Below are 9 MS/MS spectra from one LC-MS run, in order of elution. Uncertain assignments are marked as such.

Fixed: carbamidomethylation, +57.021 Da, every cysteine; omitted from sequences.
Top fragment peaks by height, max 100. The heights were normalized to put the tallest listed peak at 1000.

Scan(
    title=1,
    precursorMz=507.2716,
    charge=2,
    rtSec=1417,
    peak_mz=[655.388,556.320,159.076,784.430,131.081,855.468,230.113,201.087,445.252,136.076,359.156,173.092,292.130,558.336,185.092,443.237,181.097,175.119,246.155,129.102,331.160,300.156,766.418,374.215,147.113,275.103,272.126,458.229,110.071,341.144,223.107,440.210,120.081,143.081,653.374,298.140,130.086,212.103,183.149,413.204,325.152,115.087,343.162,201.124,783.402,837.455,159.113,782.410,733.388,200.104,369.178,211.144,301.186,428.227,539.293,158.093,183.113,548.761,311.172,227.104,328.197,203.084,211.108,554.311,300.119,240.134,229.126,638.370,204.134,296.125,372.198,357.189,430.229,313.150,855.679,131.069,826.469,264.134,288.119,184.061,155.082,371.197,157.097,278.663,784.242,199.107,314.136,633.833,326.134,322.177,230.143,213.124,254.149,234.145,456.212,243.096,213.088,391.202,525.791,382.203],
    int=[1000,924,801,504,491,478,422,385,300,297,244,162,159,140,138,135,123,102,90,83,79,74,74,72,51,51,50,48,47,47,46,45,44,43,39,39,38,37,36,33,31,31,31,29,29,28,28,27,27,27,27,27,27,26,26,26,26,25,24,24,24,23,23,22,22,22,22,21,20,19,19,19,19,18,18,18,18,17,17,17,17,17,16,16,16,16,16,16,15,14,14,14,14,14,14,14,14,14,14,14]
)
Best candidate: SAADLIS[Dehydrated]QAR (prob. 0.90)
Bonds covered: 7 of 9 | Measured neutral mass: 1012.529 Da
Peaks accounted for:
* 115.087 = internal AA-CO
* 131.081 = a2
* 143.081 = internal AA
* 158.093 = y1-NH3
* 159.076 = b2
* 175.119 = y1
* 183.113 = internal IS[Dehydrated]
* 200.104 = internal QA
* 212.103 = b3-H2O
* 230.113 = b3
* 246.155 = y2
* 278.663 = y5++
* 300.156 = internal ADL
* 311.172 = internal IS[Dehydrated]Q
* 357.189 = y3-NH3
* 374.215 = y3
* 430.229 = a5
* 440.210 = b5-H2O
* 443.237 = y4
* 458.229 = b5
* 539.293 = y5-NH3
* 556.320 = y5
* 766.418 = y7-H2O
* 784.430 = y7
* 837.455 = y8-H2O
* 855.468 = y8

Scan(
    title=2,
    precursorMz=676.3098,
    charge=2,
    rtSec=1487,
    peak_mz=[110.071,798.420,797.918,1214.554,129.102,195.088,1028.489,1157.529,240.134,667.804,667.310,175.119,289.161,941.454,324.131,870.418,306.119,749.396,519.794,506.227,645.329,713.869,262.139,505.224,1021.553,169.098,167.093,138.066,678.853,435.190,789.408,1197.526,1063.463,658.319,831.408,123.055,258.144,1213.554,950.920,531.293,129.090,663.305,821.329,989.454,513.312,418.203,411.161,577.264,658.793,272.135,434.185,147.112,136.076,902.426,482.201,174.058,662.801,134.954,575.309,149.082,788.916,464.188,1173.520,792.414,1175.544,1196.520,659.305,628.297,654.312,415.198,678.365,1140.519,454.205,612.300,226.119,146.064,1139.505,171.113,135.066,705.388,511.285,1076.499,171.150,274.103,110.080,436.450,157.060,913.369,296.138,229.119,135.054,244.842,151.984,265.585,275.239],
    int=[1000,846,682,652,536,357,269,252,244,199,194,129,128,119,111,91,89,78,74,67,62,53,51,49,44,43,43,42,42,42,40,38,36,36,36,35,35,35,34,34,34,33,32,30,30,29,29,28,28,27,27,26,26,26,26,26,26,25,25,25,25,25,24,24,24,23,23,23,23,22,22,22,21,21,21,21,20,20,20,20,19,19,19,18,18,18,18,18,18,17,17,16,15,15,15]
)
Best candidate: HGESLWNQE[Dehydrated]NR (prob. 0.30)
Measured neutral mass: 1350.605 Da
Peaks accounted for:
* 110.071 = immonium H
* 167.093 = a2
* 175.119 = y1
* 195.088 = b2
* 272.135 = y2-NH3
* 274.103 = internal GES
* 289.161 = y2
* 296.138 = a3
* 306.119 = b3-H2O
* 324.131 = b3
* 411.161 = b4
* 667.310 = precursor-H2O++
* 941.454 = y7
* 1028.489 = y8
* 1063.463 = b9
* 1157.529 = y9
* 1197.526 = y10-NH3
* 1214.554 = y10

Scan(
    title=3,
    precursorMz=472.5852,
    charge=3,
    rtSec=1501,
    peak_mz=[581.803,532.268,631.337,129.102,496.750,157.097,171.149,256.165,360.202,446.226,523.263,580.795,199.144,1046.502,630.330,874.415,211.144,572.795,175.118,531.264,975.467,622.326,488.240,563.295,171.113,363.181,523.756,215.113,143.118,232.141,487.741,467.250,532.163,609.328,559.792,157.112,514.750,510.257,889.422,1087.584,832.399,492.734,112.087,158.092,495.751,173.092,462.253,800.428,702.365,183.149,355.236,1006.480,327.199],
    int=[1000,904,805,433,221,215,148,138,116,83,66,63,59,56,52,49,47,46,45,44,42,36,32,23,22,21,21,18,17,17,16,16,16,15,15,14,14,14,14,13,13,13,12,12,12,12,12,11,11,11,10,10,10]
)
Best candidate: GVVVATGDRT[Dehydrated]VM[Oxidation]GR (prob. 0.55) or GVVVATGD[Dehydrated]RTVM[Oxidation]GR (prob. 0.20) or GVVVAT[Dehydrated]GDRTVM[Oxidation]GR (prob. 0.10)
Measured neutral mass: 1414.734 Da
Peaks accounted for for the first candidate:
* 112.087 = immonium R-NH3
* 129.102 = a2
* 157.097 = b2
* 158.092 = y1-NH3
* 175.118 = y1
* 215.113 = y2-NH3
* 232.141 = y2
* 256.165 = b3
* 355.236 = b4
* 495.751 = y9++
* 531.264 = y10++
* 580.795 = y11++
* 630.330 = y12++
* 832.399 = y7
* 889.422 = y8

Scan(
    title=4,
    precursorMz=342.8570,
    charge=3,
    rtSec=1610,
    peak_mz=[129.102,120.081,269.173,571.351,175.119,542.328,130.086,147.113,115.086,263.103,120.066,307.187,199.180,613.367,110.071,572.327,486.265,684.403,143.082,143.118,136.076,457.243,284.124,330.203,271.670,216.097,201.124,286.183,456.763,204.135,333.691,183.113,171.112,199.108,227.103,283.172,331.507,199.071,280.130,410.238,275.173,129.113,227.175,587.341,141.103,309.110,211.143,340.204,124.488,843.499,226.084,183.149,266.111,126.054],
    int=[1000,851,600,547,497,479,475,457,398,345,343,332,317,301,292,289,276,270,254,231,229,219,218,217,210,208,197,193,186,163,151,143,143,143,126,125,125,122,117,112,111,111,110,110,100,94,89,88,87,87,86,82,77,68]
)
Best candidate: NEVAALT[Dehydrated]AAGK (prob. 0.85)
Bonds covered: 7 of 10 | Measured neutral mass: 1025.549 Da
Peaks accounted for:
* 129.102 = y1-H2O
* 130.086 = y1-NH3
* 147.113 = y1
* 204.135 = y2
* 216.097 = a2
* 226.084 = b2-H2O
* 271.670 = y6++
* 275.173 = y3
* 307.187 = y7++
* 456.763 = y10++
* 542.328 = y6
* 613.367 = y7
* 684.403 = y8

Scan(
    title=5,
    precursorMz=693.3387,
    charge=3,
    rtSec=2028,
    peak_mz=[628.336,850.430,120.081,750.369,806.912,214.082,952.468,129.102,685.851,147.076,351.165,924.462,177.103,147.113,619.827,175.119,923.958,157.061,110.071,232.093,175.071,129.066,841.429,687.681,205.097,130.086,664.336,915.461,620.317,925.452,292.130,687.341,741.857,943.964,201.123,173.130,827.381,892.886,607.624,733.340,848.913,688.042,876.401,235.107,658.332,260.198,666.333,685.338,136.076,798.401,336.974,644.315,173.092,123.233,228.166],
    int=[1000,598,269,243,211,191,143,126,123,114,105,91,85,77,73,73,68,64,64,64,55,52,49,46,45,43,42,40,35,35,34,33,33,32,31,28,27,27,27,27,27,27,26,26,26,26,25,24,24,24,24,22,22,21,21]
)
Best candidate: SSGFSLEDPQTHANRIYR (prob. 0.90)
Bonds covered: 8 of 17 | Measured neutral mass: 2076.994 Da
Peaks accounted for:
* 110.071 = immonium H
* 120.081 = immonium F
* 136.076 = immonium Y
* 147.076 = a2
* 157.061 = b2-H2O
* 173.130 = internal SL-CO
* 175.071 = b2
* 175.119 = y1
* 177.103 = internal GF-CO
* 201.123 = internal SL
* 205.097 = internal GF
* 214.082 = b3-H2O
* 232.093 = b3
* 235.107 = internal FS
* 292.130 = internal SGF
* 619.827 = y10-NH3++
* 628.336 = y10++
* 685.851 = y11++
* 687.341 = precursor-H2O+++
* 687.681 = precursor-H2O+++ M+1
* 741.857 = y12-NH3++
* 750.369 = y12++
* 798.401 = y13-NH3++
* 806.912 = y13++
* 841.429 = y14-H2O++
* 850.430 = y14++
* 923.958 = y15++
* 924.462 = y15++ M+1
* 943.964 = y16-NH3++

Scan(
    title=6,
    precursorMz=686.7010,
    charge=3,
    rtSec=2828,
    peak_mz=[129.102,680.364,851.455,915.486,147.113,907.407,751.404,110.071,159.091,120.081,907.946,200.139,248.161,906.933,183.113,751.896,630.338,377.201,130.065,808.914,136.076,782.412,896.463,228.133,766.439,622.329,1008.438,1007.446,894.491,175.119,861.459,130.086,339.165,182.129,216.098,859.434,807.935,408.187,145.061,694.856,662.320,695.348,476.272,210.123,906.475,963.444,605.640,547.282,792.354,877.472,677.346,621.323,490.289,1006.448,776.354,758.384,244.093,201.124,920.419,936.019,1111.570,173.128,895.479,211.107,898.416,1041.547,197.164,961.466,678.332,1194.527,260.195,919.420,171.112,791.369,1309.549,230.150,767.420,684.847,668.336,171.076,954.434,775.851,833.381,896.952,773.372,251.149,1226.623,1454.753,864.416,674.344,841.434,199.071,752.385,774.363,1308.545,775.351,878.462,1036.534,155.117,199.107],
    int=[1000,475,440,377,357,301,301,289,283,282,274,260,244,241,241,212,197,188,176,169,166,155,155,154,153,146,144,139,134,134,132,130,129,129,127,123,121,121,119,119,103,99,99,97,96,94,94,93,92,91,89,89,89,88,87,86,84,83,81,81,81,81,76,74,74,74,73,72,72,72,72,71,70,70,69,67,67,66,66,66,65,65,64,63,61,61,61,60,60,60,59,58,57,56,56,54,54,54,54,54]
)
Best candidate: QVQSLLELREAQADVETK selected as M+1 (prob. 0.99)
Bonds covered: 10 of 17 | Measured neutral mass: 2057.081 Da (M+1 peak)
Peaks accounted for:
* 129.102 = y1-H2O
* 130.086 = y1-NH3
* 147.113 = y1
* 200.139 = a2
* 210.123 = b2-H2O
* 211.107 = b2-NH3
* 228.133 = b2
* 230.150 = y2-H2O
* 248.161 = y2
* 339.165 = b3-NH3
* 377.201 = y3
* 476.272 = y4
* 621.323 = y11-H2O++
* 630.338 = y11++
* 680.364 = precursor-H2O+++
* 694.856 = y12++
* 751.404 = y13++
* 773.372 = y7-NH3
* 782.412 = b14-H2O++
* 807.935 = y14++
* 851.455 = y15++
* 894.491 = b8-NH3
* 896.463 = b16-H2O++
* 896.952 = b16-NH3++
* 906.475 = y16-H2O++
* 915.486 = y16++

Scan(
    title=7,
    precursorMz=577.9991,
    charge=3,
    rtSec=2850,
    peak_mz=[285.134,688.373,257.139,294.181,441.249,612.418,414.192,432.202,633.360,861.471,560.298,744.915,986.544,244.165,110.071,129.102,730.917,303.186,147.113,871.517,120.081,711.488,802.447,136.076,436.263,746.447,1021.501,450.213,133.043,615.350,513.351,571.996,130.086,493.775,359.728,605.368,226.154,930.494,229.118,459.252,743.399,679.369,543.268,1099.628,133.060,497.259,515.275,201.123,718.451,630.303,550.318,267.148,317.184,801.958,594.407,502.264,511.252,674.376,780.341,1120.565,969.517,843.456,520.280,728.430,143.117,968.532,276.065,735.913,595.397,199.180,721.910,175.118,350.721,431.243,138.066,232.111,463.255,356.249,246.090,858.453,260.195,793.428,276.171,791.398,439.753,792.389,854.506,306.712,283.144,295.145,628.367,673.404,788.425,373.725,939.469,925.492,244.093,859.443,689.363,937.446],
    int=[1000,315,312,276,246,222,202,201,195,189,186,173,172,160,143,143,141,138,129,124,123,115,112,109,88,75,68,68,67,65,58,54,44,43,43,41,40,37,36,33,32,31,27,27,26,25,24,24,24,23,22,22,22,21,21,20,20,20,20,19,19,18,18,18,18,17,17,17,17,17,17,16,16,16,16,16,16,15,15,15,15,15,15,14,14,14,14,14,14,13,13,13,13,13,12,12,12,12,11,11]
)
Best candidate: none found
Measured neutral mass: 1730.975 Da

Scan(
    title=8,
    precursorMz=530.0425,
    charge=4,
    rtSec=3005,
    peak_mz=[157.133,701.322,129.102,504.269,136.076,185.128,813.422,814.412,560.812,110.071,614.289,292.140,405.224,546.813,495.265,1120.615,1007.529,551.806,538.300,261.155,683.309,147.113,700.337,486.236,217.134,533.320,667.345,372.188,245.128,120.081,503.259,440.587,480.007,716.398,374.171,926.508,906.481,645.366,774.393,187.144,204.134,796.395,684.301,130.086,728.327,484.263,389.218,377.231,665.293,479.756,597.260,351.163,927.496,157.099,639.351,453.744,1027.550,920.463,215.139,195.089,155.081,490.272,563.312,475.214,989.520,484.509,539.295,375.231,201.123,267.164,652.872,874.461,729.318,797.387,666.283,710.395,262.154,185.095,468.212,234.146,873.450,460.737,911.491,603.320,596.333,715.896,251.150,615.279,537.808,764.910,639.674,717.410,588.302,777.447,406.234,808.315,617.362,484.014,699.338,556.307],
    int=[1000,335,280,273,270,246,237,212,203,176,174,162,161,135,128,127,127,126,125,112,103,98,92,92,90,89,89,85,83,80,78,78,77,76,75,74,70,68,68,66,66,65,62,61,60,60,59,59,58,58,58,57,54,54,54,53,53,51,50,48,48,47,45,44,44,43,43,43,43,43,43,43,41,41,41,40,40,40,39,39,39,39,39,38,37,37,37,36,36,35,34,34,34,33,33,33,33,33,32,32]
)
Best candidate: ALPGHLKPFETLLS[Dehydrated]QNQGGK (prob. 0.90)
Bonds covered: 11 of 19 | Measured neutral mass: 2116.141 Da
Peaks accounted for:
* 110.071 = immonium H
* 120.081 = immonium F
* 129.102 = y1-H2O
* 130.086 = y1-NH3
* 147.113 = y1
* 157.133 = a2
* 185.128 = b2
* 204.134 = y2
* 261.155 = y3
* 292.140 = internal PGH
* 372.188 = y4-NH3
* 374.171 = internal PFE
* 389.218 = y4
* 405.224 = internal LPGH
* 484.014 = y18++++
* 484.263 = y18++++ M+1
* 484.509 = y18++++ M+2
* 503.259 = y5
* 533.320 = internal PGHLK
* 588.302 = internal PFETL
* 596.333 = b11++
* 614.289 = y6-NH3
* 652.872 = b12++
* 683.309 = y7-NH3
* 700.337 = y7
* 764.910 = y14++
* 796.395 = y8-NH3
* 813.422 = y8
* 926.508 = y9
* 1027.550 = y10

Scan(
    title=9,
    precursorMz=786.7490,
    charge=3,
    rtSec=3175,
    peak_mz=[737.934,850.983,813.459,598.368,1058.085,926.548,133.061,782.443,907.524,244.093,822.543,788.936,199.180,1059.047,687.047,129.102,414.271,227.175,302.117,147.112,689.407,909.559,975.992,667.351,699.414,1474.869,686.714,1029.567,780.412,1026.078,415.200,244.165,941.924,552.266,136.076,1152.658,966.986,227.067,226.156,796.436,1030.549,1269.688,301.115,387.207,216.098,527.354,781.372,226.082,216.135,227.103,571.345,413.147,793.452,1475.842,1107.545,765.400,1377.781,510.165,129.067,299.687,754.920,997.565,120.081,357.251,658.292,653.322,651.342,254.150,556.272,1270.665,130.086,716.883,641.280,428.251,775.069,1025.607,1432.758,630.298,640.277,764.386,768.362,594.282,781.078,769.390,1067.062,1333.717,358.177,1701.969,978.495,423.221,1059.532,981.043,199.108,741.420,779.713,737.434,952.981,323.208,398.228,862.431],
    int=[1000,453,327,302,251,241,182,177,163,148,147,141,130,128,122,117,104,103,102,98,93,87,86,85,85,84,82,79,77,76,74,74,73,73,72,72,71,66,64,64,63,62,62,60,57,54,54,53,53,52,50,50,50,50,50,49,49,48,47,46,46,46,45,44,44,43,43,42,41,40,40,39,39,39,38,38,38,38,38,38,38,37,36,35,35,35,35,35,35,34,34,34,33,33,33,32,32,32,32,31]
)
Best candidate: DQGPM[Oxidation]LPEPPKN[Deamidated]QSPVVLGPIK (prob. 0.70) or DQGPM[Oxidation]LPEPPKNQ[Deamidated]SPVVLGPIK (prob. 0.25)
Measured neutral mass: 2357.225 Da
Peaks accounted for for the first candidate:
* 129.102 = y1-H2O
* 130.086 = y1-NH3
* 147.112 = y1
* 216.098 = a2
* 226.082 = b2-H2O
* 227.067 = b2-NH3
* 244.093 = b2
* 301.115 = b3
* 302.117 = internal GPM[Oxidation]
* 323.208 = internal PPK
* 357.251 = y3
* 358.177 = internal PM[Oxidation]L
* 414.271 = y4
* 415.200 = internal GPM[Oxidation]L
* 527.354 = y5
* 556.272 = internal PKN[Deamidated]QS
* 640.277 = b6-H2O
* 653.322 = internal PPKN[Deamidated]QS
* 658.292 = b6
* 686.714 = y19+++
* 687.047 = y19+++ M+1
* 689.407 = y13++
* 737.934 = y14++
* 781.078 = precursor-NH3+++
* 793.452 = y15-H2O++
* 822.543 = y8
* 850.983 = y16++
* 907.524 = y17++
* 981.043 = y18++
* 997.565 = y19-CH4SO++
* 1026.078 = y20-CH4SO++
* 1029.567 = y19++
* 1058.085 = y20++
* 1152.658 = y11
* 1474.869 = y14

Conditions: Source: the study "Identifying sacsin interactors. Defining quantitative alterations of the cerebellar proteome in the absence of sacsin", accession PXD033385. Organisms in this study: Homo sapiens and Mus musculus. Sample details: strain: C57BL/6; material: cerebellum; genotype: Sacs knockout; extract: whole tissue lysate (8 M urea); method: Orbitrap Exploris 480. Digestion enzyme: trypsin. MS2 fragmentation method: HCD.